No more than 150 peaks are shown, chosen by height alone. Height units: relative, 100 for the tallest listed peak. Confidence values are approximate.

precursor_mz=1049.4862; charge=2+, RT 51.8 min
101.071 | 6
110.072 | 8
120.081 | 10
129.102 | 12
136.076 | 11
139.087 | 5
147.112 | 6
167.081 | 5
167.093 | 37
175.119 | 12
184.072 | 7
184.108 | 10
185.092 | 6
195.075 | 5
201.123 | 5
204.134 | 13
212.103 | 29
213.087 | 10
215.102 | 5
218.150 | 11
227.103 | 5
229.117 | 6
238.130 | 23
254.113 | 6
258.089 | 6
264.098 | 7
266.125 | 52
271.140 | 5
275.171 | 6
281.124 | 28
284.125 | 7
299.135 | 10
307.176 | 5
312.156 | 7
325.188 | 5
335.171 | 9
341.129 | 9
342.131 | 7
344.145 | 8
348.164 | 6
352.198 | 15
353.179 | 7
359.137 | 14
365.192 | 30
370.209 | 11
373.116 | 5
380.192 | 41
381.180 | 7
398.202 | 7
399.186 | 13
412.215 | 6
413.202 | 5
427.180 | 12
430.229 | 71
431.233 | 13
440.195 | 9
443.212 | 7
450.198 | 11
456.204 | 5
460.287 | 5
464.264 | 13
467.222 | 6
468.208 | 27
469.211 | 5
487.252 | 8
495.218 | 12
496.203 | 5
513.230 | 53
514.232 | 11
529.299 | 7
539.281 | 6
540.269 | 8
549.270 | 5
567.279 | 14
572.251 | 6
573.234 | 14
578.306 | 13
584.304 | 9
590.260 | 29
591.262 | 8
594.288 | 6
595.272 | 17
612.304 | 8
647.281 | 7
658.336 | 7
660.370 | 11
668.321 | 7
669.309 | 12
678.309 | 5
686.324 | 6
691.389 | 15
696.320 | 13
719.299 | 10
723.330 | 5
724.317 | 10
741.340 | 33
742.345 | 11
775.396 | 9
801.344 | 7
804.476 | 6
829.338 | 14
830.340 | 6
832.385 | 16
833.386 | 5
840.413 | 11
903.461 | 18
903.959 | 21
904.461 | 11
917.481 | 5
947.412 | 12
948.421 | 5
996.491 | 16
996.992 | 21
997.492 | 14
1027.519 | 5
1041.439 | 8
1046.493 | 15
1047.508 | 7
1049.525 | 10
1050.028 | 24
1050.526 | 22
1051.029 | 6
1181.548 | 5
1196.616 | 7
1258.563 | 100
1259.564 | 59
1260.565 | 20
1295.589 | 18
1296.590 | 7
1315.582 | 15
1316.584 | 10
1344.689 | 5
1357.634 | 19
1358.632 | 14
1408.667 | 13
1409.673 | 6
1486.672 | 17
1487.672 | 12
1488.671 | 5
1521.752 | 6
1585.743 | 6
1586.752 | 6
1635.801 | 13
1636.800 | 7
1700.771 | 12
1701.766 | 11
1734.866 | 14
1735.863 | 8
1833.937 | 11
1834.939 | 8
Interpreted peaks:
y11: 1258.563
y4: 430.229
y11 isotope: 1259.564
b5: 513.230
b4-18: 380.192
b7: 741.340
b2: 212.103
y5: 590.260
b3-18: 281.124
y11 2nd isotope: 1260.565
y12: 1357.634
y13: 1486.672
y7: 832.385
y5-17: 573.234
y12 isotope: 1358.632
y4 isotope: 431.233
int PSVD: 399.186
y15: 1700.771
y13 isotope: 1487.672
b5-18: 495.218
y1-18: 129.102
int PDVDLE: 669.309
y8: 947.412
int PDVD: 427.180
b7 isotope: 742.345
b8: 840.413
y15 isotope: 1701.766
b5 isotope: 514.232
y2: 218.150
a4: 370.209
int PD: 213.087
b3: 299.135
a2: 184.108
y6: 719.299
a6: 584.304
int DVE: 344.145
b6: 612.304
y5 isotope: 591.262
int PDVDL: 540.269
b4: 398.202
int VPD: 312.156
int PDA: 284.125
int VDVE: 443.212
y1: 147.112
int C(+57.02)P: 258.089
y4-18: 412.215
y14: 1585.743
y5-18: 572.251
y14 isotope: 1586.752
b6-18: 594.288
int PS: 185.092
int VE: 229.117
a3: 271.140
y8 isotope: 948.421
y4-17: 413.202
b7-18: 723.330
y7 isotope: 833.386
int C(+57.02)PD: 373.116
y2-17: 201.123
int PS-18: 167.081
int VD: 215.102
y13 2nd isotope: 1488.671
Likeliest peptide: (+57.02)-GPSVDVEVPDVDLEC(+57.02)PDAK (confidence 0.35)
Precursor neutral mass: 2096.958 Da

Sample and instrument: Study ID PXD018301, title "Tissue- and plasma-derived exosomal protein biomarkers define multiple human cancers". Organisms in this study: Homo sapiens and Mus musculus. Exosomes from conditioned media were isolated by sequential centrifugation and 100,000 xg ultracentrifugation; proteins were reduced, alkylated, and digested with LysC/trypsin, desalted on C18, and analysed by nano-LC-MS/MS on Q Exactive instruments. The sample: strain: 4T1 (breast cancer cell line); material: exosomes from cell culture supernatant; extract: sequential ultracentrifugation, tryptic digest. Cleavage enzyme: trypsin. Spectra were acquired by HCD fragmentation.